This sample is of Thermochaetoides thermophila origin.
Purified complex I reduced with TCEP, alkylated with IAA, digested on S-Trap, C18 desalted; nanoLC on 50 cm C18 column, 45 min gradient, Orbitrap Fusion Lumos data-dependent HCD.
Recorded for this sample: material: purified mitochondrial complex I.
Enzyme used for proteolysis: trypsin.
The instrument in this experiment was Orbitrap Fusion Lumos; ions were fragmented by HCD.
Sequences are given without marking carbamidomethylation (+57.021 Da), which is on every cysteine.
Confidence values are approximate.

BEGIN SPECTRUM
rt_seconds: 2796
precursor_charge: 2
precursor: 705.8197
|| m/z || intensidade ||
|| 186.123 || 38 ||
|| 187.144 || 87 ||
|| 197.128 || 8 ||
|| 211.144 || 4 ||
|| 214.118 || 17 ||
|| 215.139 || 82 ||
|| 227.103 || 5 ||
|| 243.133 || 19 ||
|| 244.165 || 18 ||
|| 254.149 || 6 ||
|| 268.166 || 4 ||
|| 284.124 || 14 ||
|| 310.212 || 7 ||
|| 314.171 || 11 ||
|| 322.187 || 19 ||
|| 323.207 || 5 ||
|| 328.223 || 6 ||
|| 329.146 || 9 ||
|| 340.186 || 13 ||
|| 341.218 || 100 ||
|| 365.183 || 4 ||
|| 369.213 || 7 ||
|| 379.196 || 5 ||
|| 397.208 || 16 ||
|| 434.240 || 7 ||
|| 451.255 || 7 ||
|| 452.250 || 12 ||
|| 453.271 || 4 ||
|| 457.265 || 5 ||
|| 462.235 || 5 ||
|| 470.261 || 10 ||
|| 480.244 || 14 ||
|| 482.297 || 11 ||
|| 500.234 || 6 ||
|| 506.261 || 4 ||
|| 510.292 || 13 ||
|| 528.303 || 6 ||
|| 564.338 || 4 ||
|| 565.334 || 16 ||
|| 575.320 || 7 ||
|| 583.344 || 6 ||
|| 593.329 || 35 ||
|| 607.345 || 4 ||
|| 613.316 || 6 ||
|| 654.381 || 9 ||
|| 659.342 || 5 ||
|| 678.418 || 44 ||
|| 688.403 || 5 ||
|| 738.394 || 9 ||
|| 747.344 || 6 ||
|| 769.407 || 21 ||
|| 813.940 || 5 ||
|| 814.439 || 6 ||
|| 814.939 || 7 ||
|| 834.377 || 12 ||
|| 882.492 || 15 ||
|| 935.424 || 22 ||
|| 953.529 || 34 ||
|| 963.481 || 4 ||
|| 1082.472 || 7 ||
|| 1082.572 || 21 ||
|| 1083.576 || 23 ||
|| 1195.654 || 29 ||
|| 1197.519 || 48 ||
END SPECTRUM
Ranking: {"NVDFTSFYDFR": "99%"}
Chemical formula: C66H87N15O20
Calculated monoisotopic mass: 1409.6252 Da
Mass error: -0.2 ppm
Share of listed intensity explained: 17%
Backbone bonds with an ion: 6 of 10
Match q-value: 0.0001
Source protein: Thioredoxin domain-containing protein (CTHT_0038460, G0S8L0)
Peak identities:
| m/z | ion |
|---|---|
| 322.19 | y2 +FR |
| 747.34 | y5 +FYD |
| 834.38 | y6 +S |
| 935.42 | y7 +T |
| 1197.52 | y9 +DF |
| 214.12 | b2 +NV |
| 329.15 | b3 +D |
| 186.12 | a2 |